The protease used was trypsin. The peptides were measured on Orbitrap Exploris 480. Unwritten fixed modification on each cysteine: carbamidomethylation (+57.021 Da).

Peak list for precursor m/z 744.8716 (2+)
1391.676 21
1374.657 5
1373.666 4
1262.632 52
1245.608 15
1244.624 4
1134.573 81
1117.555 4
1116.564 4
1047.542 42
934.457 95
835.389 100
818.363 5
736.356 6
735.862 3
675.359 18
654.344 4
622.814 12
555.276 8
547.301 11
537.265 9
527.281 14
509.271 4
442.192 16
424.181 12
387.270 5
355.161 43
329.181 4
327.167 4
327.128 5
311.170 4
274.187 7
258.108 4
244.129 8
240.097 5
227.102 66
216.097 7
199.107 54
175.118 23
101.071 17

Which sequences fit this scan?
PEQSLVCQCLVR (99%)

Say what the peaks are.
101.071,immonium Q
175.118,y1
199.107,a2
216.097,internal QS
227.102,b2
240.097,internal EQ-H2O
258.108,internal EQ
274.187,y2
311.170,internal QSL-H2O
327.167,a3
329.181,internal QSL
355.161,b3
387.270,y3
424.181,b4-H2O
442.192,b4
527.281,a5
537.265,b5-H2O
547.301,y4
555.276,b5
622.814,y10-H2O^2+
654.344,b6
675.359,y5
735.862,precursor-H2O^2+
736.356,precursor-NH3^2+
818.363,y6-NH3
835.389,y6
934.457,y7
1047.542,y8
1116.564,y9-H2O
1117.555,y9-NH3
1134.573,y9
1244.624,y10-H2O
1245.608,y10-NH3
1262.632,y10
1373.666,y11-H2O
1374.657,y11-NH3
1391.676,y11

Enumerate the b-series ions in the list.
b2, b3, b4, b5 and b6.